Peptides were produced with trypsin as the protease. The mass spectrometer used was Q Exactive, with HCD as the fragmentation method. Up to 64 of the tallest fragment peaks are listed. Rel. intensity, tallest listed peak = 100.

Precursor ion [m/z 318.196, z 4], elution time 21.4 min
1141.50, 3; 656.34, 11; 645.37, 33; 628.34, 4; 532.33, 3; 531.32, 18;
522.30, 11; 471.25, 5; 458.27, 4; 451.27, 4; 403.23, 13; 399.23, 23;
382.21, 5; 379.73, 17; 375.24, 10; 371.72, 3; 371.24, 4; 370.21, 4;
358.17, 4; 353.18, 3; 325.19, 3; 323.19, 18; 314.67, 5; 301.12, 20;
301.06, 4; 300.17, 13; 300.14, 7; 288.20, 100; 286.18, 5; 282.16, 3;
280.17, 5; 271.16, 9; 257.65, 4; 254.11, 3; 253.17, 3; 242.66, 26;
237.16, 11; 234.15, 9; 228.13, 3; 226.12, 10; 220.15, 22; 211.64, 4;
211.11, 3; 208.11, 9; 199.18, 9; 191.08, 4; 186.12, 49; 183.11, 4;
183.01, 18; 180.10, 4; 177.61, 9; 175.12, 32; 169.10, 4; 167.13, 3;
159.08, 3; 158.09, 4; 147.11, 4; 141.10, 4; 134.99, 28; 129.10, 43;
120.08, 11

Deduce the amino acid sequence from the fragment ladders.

Precursor neutral mass is 1268.755 Da (m/z 318.196, charge state 4+).

y ions: C-terminus first, starting mass water plus a proton (19.018):
y1 175.12: +156.10 = R
y2 288.20: +113.08 = L/I
y3 403.23: +115.03 = D
y4 531.32: +128.09 = K
y5 645.37: +114.05 = N
Step from the final y ion to the whole peptide (MH+): 624.39 = an unassigned stretch

b-ion series, N-terminus onward, starting at 1.007 (a proton):
b2 186.12: +185.11 = a gap that fits G + K (order open)
b3 300.17: +114.05 = N
b4 399.23: +99.06 = V

From b 399.23, y 645.37 and the neutral mass: 226.17 = perhaps L/I + L/I

Together the steps give [gap 185.11]NV[gap 226.17]NKDLR, with each open stretch written as its mass. Read L as L or I.

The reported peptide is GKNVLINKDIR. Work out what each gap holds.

185.11 = GK (calculated 185.116)
226.17 = LI (calculated 226.168)
Total: 1268.756 Da calculated, 1268.755 Da from the precursor.

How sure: 99%
What each peak is: 158.09 -> y1-NH3, 169.10 -> b2-NH3, 175.12 -> y1, 186.12 -> b2, 228.13 -> int(IN), 257.65 -> y4-NH3++, 282.16 -> b3-H2O, 288.20 -> y2, 300.17 -> b3, 314.67 -> y5-NH3++, 323.19 -> y5++, 358.17 -> int(NKD), 371.24 -> a4, 379.73 -> y6++, 382.21 -> b4-NH3, 399.23 -> b4, 403.23 -> y3, 471.25 -> int(INKD), 531.32 -> y4, 628.34 -> y5-NH3, 645.37 -> y5